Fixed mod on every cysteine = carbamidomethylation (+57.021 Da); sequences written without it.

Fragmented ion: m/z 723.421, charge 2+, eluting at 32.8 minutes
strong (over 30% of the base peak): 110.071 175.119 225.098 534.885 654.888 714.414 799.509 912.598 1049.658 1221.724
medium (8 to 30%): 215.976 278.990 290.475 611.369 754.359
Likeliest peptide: HSTAHLLAQAIKR
Probability: 0.99
Modified residues: none
Elemental formula: C63H108N22O17
Calculated mass: 1444.8263 Da
Cleavages seen: 6 of 12
From protein: Threonine--tRNA ligase (thrS, A0ABM5LZS5)
Residues: 76-88
Species: Bacillus atrophaeus
Peak annotations: 175.119 y1, 799.509 y7, 912.598 y8, 1049.658 y9, 1221.724 y11, 611.369 y11++, 654.888 y12++, 225.098 b2, 714.414 parent-H2O++, 110.071 H immonium

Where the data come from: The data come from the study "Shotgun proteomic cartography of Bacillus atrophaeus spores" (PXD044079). Material from Bacillus atrophaeus ATCC 9372 was analysed. Experimental condition: strain: ATCC 9372; material: spores; extract: SDS-PAGE single band, trypsin digest. The proteins had been digested by trypsin. Spectra from Q Exactive HF.